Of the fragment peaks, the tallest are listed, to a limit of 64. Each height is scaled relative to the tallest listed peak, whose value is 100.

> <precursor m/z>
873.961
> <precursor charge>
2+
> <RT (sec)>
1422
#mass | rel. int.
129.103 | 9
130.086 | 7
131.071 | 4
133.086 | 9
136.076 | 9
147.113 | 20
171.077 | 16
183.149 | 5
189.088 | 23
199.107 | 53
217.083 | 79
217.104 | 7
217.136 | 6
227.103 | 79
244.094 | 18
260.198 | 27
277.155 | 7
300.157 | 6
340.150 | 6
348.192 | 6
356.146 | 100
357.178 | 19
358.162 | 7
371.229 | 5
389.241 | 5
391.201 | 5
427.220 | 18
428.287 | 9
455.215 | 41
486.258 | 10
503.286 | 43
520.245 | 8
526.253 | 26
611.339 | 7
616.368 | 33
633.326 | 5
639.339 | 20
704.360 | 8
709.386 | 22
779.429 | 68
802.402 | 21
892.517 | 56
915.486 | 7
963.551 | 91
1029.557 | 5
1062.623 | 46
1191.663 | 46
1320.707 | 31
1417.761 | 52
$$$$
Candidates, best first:
1) TDLPEEVALYINELK (prob. 0.99)
Mods: none; Calculated mass: 1745.9087 Da; Intensity explained: 91%; Bond coverage: 13 of 14; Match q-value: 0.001; Stretches of unproven order: T1-D2
Identified fragments: 147.11 (y1); 260.20 (y2); 389.24 (y3); 503.29 (y4); 616.37 (y5); 779.43 (y6); 892.52 (y7); 963.55 (y8); 1062.62 (y9); 1191.66 (y10); 1320.71 (y11); 1417.76 (y12); 709.39 (y12^2); 217.08 (b2); 427.22 (b4); 129.10 (y1-18); 130.09 (y1-17); 371.23 (y3-18); 486.26 (y4-17); 189.09 (a2); 199.11 (internal PE-28); 227.10 (internal PE); 244.09 (internal NE); 277.16 (internal LY); 300.16 (internal EVA); 340.15 (internal EEV-18); 348.19 (internal ALY); 356.15 (internal PEE); 357.18 (internal INE); 358.16 (internal EEV); 391.20 (internal YIN); 455.22 (internal DLPE); 520.25 (internal YINE); 526.25 (internal PEEVA); 639.34 (internal PEEVAL); 136.08 (immonium Y)

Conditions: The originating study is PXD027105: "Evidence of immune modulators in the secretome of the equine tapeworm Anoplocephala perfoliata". Culture supernatant (DMEM, 39 °C, 5 h) centrifuged, filtered, concentrated, SEC-purified into EVs and EV-depleted ESP; EV surface shaved with trypsin (gel-free); EVs/ESP run on 1D SDS-PAGE, gel slices in-gel digested; nanoLC-MS/MS on Q Exactive HF. Recorded for this sample: organism: Anoplocephala perfoliata; material: excretory-secretory products (culture supernatant of adult worms); medium: supplemented DMEM; time: 5 h in vitro maintenance. Enzymatic digestion was performed using trypsin. What were the spectra measured on? Q Exactive HF.